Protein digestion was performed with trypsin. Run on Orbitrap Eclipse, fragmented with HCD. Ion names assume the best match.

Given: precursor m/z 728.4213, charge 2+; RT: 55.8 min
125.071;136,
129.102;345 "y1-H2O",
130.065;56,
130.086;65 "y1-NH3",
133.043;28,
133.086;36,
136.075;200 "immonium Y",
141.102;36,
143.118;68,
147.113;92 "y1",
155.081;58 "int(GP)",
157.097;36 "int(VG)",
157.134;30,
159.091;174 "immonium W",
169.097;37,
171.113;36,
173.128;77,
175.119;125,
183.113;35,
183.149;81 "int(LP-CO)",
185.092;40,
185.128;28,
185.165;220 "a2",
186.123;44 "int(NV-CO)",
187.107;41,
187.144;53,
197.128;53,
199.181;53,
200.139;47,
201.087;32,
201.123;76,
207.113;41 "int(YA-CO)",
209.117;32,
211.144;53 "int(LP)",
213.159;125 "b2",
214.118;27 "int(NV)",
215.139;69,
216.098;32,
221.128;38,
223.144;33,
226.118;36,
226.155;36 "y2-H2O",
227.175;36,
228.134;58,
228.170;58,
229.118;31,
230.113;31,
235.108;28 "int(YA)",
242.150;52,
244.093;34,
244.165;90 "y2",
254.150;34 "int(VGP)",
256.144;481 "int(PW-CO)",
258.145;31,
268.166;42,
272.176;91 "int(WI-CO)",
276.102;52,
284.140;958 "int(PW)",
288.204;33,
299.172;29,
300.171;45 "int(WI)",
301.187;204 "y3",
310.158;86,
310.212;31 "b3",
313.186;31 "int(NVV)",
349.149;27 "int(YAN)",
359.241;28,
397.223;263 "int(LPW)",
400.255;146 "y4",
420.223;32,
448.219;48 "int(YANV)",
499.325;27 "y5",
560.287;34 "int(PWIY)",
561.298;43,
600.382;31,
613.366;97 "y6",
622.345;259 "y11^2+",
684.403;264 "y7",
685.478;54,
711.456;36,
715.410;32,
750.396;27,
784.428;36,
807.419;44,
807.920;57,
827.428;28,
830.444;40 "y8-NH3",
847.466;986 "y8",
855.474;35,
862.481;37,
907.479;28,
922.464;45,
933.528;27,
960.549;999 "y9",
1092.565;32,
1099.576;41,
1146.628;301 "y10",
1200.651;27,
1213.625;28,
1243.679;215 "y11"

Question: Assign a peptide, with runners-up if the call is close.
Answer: VLPWIYANVVGPK - 99%

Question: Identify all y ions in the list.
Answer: y1, y2, y3, y4, y5, y6, y7, y8, y9, y10 and y11.

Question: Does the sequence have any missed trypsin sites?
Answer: The peptide contains none.

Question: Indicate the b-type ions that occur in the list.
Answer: b2 and b3.